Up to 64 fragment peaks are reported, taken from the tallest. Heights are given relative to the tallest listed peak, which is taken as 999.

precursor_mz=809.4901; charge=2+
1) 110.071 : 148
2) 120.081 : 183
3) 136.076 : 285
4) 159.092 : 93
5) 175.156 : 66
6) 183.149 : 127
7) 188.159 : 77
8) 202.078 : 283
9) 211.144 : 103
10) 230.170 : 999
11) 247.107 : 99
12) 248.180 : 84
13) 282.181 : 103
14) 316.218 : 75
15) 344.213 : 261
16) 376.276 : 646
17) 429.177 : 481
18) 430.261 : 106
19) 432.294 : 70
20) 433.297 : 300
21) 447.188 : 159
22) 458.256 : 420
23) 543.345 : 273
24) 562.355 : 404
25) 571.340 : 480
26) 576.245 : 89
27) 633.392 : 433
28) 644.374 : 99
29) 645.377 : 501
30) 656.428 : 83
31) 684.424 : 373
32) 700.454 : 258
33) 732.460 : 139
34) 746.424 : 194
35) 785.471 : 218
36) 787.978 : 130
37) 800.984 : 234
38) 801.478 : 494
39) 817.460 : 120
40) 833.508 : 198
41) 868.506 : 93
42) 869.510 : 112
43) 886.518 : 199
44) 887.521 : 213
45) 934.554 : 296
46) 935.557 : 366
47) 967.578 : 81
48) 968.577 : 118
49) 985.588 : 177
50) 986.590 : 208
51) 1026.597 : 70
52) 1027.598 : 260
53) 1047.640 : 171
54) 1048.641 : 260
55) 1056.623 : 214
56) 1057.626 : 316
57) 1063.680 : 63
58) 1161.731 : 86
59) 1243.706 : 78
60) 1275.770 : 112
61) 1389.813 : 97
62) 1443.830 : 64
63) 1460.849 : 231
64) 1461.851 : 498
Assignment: (+229.16)-NNLLTTVAWK(+229.16) (0.99)
Monoisotopic mass: 1616.9656 Da; Precursor mass error: +0.0 ppm; Matched intensity: 50%; Bond coverage: 9 of 9; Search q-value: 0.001; Neutral mass: 1616.966 Da
Peak labels:
1) 110.071 : 148 [unknown]
2) 120.081 : 183 [unknown]
3) 136.076 : 285 [unknown]
4) 159.092 : 93 [immonium W]
5) 175.156 : 66 [unknown]
6) 183.149 : 127 [unknown]
7) 188.159 : 77 [unknown]
8) 202.078 : 283 [unknown]
9) 211.144 : 103 [unknown]
10) 230.170 : 999 [intact tag]
11) 247.107 : 99 [unknown]
12) 248.180 : 84 [unknown]
13) 282.181 : 103 [unknown]
14) 316.218 : 75 [a1]
15) 344.213 : 261 [b1]
16) 376.276 : 646 [y1]
17) 429.177 : 481 [unknown]
18) 430.261 : 106 [a2]
19) 432.294 : 70 [unknown]
20) 433.297 : 300 [unknown]
21) 447.188 : 159 [unknown]
22) 458.256 : 420 [b2]
23) 543.345 : 273 [a3]
24) 562.355 : 404 [y2]
25) 571.340 : 480 [b3]
26) 576.245 : 89 [unknown]
27) 633.392 : 433 [y3]
28) 644.374 : 99 [unknown]
29) 645.377 : 501 [unknown]
30) 656.428 : 83 [a4]
31) 684.424 : 373 [b4]
32) 700.454 : 258 [unknown]
33) 732.460 : 139 [y4]
34) 746.424 : 194 [unknown]
35) 785.471 : 218 [b5]
36) 787.978 : 130 [unknown]
37) 800.984 : 234 [prec-NH3(2+)]
38) 801.478 : 494 [unknown]
39) 817.460 : 120 [unknown]
40) 833.508 : 198 [y5]
41) 868.506 : 93 [b6-H2O]
42) 869.510 : 112 [unknown]
43) 886.518 : 199 [b6]
44) 887.521 : 213 [b6 13C]
45) 934.554 : 296 [y6]
46) 935.557 : 366 [unknown]
47) 967.578 : 81 [b7-H2O]
48) 968.577 : 118 [unknown]
49) 985.588 : 177 [b7]
50) 986.590 : 208 [b7 13C]
51) 1026.597 : 70 [unknown]
52) 1027.598 : 260 [unknown]
53) 1047.640 : 171 [y7]
54) 1048.641 : 260 [unknown]
55) 1056.623 : 214 [b8]
56) 1057.626 : 316 [unknown]
57) 1063.680 : 63 [unknown]
58) 1161.731 : 86 [unknown]
59) 1243.706 : 78 [unknown]
60) 1275.770 : 112 [unknown]
61) 1389.813 : 97 [unknown]
62) 1443.830 : 64 [unknown]
63) 1460.849 : 231 [unknown]
64) 1461.851 : 498 [unknown]

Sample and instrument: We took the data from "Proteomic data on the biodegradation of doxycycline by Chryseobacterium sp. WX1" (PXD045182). Organism(s): Chryseobacterium sp. P567. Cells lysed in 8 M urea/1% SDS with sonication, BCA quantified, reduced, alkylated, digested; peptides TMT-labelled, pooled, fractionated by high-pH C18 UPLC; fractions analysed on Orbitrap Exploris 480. Sample details: strain: WX1; material: cells; time: 24 h; medium: doxycycline degradation medium. Enzyme: trypsin. Fragmentation was carried out by HCD, with Orbitrap Exploris 480 as the instrument.